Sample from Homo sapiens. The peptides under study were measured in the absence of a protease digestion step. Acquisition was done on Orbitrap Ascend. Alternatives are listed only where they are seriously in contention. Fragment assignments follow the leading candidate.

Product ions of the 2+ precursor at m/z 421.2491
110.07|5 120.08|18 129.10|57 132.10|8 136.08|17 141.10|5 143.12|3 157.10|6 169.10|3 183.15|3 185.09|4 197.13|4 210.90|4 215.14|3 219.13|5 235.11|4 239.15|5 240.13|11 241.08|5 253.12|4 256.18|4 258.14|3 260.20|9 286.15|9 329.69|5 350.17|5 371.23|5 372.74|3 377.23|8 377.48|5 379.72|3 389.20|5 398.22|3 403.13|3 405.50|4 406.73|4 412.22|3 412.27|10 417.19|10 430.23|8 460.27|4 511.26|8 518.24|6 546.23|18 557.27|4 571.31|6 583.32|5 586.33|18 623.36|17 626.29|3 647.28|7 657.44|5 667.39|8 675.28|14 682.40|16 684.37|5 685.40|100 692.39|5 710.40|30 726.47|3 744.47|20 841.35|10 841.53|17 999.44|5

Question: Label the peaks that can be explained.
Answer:
132.10	y1
219.13	y2
430.23	y5
586.33	y6
685.40	y7
157.10	b2
412.27	b4
623.36	b7
710.40	b8
258.14	y3-18
412.22	y5-18
667.39	y7-18
692.39	b8-18
129.10	a2
682.40	a8
256.18	internal VR

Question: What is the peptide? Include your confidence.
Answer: GVVRPGGSL [confident, 99%]
Likely co-fragmented peptide: REMEEEAEKL (3+), giving y2 260.20, b2 286.15, b3 417.19, y4 460.27, b4 546.23, b5 675.28